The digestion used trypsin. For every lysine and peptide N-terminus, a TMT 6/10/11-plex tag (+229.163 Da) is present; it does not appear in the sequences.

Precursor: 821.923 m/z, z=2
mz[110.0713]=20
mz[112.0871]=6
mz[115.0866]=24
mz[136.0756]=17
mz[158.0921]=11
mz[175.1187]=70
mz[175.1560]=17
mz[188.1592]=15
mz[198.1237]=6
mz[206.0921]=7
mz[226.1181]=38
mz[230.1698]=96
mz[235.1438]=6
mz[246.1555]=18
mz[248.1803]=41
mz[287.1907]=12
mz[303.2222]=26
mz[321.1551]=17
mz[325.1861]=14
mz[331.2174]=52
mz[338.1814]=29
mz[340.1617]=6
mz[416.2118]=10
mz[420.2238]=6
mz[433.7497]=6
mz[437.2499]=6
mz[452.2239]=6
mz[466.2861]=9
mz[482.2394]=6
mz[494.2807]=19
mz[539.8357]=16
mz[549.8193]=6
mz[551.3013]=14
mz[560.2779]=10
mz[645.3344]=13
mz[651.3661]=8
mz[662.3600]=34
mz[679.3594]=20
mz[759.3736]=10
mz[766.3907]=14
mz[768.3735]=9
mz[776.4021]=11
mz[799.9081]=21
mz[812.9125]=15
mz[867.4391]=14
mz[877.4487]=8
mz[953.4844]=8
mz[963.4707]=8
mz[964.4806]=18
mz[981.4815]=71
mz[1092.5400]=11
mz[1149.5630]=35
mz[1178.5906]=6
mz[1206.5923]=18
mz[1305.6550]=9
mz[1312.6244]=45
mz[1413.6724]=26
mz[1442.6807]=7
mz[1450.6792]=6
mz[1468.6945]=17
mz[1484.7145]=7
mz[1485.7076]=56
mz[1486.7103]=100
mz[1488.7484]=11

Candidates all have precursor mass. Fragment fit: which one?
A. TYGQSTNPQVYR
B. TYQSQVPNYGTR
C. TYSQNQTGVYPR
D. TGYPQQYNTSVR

A. Match counts for b and y ions: 19 for A, 5 for B, 5 for C and 7 for D.

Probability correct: 99%
Peak labels: {"175.1187": "y1", "338.1814": "y2", "437.2499": "y3", "662.3600": "y5", "776.4021": "y6", "877.4487": "y7", "964.4806": "y8", "1092.5400": "y9", "1149.5630": "y10", "1312.6244": "y11", "331.2174": "b1", "494.2807": "b2", "551.3013": "b3", "679.3594": "b4", "766.3907": "b5", "867.4391": "b6", "981.4815": "b7", "1206.5923": "b9", "1305.6550": "b10", "158.0921": "y1-17", "321.1551": "y2-17", "420.2238": "y3-17", "645.3344": "y5-17", "759.3736": "y6-17", "963.4707": "b7-18", "303.2222": "a1", "466.2861": "a2", "651.3661": "a4", "953.4844": "a7", "1178.5906": "a9", "812.9125": "parent-18^2+", "198.1237": "int(PQ-28)", "226.1181": "int(PQ)", "325.1861": "int(PQV)", "340.1617": "int(NPQ)", "112.0871": "immonium R-17", "136.0756": "immonium Y", "230.1698": "tag ion"}